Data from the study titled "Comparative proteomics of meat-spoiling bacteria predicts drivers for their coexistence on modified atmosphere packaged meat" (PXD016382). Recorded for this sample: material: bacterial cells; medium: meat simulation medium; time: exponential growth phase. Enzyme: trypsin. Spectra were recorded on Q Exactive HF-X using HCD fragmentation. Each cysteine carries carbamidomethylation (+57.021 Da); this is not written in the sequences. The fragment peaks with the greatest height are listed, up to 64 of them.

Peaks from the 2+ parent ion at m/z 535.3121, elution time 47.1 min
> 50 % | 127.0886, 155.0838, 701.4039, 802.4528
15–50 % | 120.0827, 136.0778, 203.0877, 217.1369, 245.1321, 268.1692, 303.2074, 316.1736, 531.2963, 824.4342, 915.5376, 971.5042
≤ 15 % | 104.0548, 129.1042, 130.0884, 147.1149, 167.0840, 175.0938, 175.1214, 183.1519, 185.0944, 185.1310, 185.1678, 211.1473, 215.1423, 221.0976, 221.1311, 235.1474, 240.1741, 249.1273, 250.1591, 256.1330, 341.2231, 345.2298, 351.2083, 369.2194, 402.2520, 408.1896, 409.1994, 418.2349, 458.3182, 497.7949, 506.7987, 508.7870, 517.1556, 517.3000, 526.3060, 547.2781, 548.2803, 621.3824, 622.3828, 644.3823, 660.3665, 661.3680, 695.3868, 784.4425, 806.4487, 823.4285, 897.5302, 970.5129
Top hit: GPLTGLENIR (confidence 99%)
Monoisotopic mass: 1068.5928 Da
Precursor error: +15.8 ppm
Share of listed intensity explained: 55%
Cleavages seen: 8 of 9
Residues the ladder does not order: N8-I9
Identified fragments:
127.0886,a_2
155.0838,b_2
175.1214,y_1
183.1519,internal PL-CO
211.1473,internal PL
215.1423,internal LT
240.1741,a_3
250.1591,b_3-H2O
268.1692,b_3
341.2231,a_4
351.2083,b_4-H2O
369.2194,b_4
402.2520,y_3
497.7949,y_9-H2O++
506.7987,y_9++
526.3060,precursor-H2O++
531.2963,y_4
644.3823,y_5
701.4039,y_6
784.4425,y_7-H2O
802.4528,y_7
897.5302,y_8-H2O
915.5376,y_8